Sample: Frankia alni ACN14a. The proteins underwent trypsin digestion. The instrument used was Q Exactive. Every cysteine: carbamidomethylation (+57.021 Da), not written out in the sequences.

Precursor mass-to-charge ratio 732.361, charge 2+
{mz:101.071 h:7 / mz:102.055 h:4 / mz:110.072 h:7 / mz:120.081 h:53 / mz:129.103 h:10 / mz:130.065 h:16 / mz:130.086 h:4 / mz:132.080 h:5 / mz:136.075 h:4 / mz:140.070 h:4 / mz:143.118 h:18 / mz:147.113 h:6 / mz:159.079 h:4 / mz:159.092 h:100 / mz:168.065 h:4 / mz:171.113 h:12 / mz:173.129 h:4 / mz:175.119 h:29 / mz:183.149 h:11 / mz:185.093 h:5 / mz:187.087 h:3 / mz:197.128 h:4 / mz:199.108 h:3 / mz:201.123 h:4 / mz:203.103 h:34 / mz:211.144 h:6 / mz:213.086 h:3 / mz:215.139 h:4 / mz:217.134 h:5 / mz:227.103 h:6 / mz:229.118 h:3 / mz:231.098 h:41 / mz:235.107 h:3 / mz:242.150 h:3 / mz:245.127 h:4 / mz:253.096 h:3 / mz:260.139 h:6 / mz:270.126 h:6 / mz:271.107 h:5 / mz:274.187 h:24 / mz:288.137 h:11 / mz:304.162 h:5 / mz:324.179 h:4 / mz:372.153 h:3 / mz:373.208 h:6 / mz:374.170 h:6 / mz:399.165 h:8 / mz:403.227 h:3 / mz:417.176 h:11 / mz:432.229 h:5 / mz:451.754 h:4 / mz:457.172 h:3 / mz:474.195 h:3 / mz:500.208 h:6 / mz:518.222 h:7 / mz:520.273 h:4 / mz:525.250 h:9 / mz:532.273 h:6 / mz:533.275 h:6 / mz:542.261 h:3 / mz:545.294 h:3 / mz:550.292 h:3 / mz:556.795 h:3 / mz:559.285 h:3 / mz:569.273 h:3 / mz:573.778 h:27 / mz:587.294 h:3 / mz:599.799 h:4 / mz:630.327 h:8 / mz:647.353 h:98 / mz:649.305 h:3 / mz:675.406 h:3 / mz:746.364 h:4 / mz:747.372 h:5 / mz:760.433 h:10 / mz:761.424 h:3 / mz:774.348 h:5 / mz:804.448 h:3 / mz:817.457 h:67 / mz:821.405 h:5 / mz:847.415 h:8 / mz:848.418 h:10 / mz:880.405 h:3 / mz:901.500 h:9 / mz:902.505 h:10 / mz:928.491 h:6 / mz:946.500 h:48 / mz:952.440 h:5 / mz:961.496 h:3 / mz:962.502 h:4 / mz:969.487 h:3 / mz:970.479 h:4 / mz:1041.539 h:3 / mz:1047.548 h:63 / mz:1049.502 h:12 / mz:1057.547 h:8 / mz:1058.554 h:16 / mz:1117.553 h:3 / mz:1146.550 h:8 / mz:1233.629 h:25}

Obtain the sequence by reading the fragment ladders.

Since the precursor at m/z 732.361 has charge 2+, its neutral mass is 1462.707 Da.

y series, read from the C-terminus, starting from water plus a proton (19.018):
y1 175.119: +156.101 = R
y2 274.187: +99.068 = V
y3 403.227: +129.040 = E
y4 550.292: +147.065 = F
y5 647.353: +97.061 = P
y6 760.433: +113.080 = L/I
y7 817.457: +57.024 = G
y8 946.500: +129.043 = E
y9 1047.548: +101.048 = T
y10 1233.629: +186.081 = W
Delta (MH+ - last y): 230.09 = a mass that would fit E + T

The b series goes from the N-terminus, and its starting value is a proton (1.007):
b2 231.098: +230.091 = a mass that would fit E + T, or M + V
b3 417.176: +186.078 = W
b4 518.222: +101.046 = T

Combined: {230.091}WTEGLPFEVR. These steps give only the mass of each gap. Read L as L or I.

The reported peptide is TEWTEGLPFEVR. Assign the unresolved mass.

TE accounts for the 230.091 gap (calc. 230.090).
Total: 1462.709 Da calculated, 1462.707 Da from the precursor.

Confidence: 0.99
Labelled peaks:
- 102.055: imm E
- 120.081: imm F
- 143.118: internal-GL-CO
- 159.092: imm W
- 171.113: internal-GL
- 175.119: y1+
- 183.149: internal-LP-CO
- 201.123: internal-EV-CO
- 203.103: a2+
- 211.144: internal-LP
- 213.086: b2-H2O+
- 217.134: internal-PF-CO
- 229.118: internal-EV
- 231.098: b2+
- 245.127: internal-PF
- 274.187: y2+
- 374.170: internal-PFE
- 399.165: b3-H2O+
- 403.227: y3+
- 417.176: b3+
- 474.195: internal-WTEG
- 500.208: b4-H2O+
- 518.222: b4+
- 533.275: y4-NH3+
- 550.292: y4+
- 630.327: y5-NH3+
- 647.353: y5+
- 760.433: y6+
- 817.457: y7+
- 928.491: y8-H2O+
- 946.500: y8+
- 1047.548: y9+
- 1233.629: y10+